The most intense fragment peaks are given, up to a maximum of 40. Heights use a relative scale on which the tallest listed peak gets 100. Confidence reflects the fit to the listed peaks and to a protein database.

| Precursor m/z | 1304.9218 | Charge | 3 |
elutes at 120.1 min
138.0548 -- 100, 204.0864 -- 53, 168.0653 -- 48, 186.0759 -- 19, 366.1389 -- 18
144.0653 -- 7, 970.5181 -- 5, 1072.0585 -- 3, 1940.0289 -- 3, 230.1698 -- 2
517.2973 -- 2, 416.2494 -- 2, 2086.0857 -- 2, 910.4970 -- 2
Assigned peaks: -
Best candidate: no reliable match

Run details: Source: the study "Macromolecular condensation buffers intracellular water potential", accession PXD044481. The sample derives from Mus musculus. Conditions of this sample: material: primary lung fibroblasts; tmt channels: control, hypoosmotic, hyperosmotic, low temperature, high temperature (duplicates) mixed in one run. The peptides come from proteins digested with trypsin. Spectra were recorded on Q Exactive using HCD fragmentation.